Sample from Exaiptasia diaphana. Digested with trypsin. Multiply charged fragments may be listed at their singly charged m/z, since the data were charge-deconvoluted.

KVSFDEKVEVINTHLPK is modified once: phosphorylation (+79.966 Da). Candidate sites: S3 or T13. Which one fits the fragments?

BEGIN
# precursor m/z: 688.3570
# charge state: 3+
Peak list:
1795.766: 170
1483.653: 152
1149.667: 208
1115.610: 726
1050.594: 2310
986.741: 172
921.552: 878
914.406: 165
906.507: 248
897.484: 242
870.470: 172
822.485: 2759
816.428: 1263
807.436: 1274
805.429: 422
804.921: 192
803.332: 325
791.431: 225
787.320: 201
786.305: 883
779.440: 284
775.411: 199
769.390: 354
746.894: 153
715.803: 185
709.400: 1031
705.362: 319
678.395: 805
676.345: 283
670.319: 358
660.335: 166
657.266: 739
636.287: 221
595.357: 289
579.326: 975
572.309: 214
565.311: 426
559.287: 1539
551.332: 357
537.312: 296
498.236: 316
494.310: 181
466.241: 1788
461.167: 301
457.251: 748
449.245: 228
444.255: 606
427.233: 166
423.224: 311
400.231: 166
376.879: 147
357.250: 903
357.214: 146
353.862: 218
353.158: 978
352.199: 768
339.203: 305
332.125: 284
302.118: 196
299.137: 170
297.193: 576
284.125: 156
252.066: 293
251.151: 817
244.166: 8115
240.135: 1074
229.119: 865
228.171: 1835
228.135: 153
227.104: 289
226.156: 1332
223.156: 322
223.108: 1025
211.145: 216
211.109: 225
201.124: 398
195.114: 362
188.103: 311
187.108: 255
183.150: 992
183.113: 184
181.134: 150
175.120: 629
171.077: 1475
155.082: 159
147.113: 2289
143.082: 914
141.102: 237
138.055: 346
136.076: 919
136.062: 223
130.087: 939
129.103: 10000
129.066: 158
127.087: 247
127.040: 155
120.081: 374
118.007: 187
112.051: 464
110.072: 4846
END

Position of the modification: S3. Written out: KVS[Phospho]FDEKVEVINTHLPK. y6 at 709.400, y7 at 822.485 and y9 at 1050.594 will fit S3 but will not fit T13.

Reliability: very strong
Assigned peaks: {"y1 +K": 147.113, "y2 +P": 244.166, "y3 +L": 357.250, "y4 +H": 494.310, "y5 +T": 595.357, "y6 +N": 709.400, "y7 +I": 822.485, "y8 +V": 921.552, "y9 +E": 1050.594, "y10 +V": 1149.667, "b2 +KV": 228.171, "b5 +S[Phospho]FD": 657.266, "b6 +E": 786.305, "b7 +K": 914.406, "y1-H2O": 129.103, "y1-NH3": 130.087, "y2-H2O": 226.156, "b2-NH3": 211.145, "b3-H3PO4": 297.193, "b5-H3PO4": 559.287, "b7-H3PO4": 816.428, "b8-H2O 2+": 498.236, "b10-H3PO4 2+": 572.309, "b14-H3PO4 2+": 804.921, "int(VE-CO)": 201.124, "int(VE-H2O)": 211.109, "int(HL-CO)": 223.156, "int(IN)": 228.135, "int(VE)": 229.119, "int(HL)": 251.151, "int(EKV-H2O)": 339.203, "int(THL)": 352.199, "int(NTH)": 353.158, "int(EKV)": 357.214, "int(INTH)": 466.241, "imm(H)": 110.072, "imm(F)": 120.081}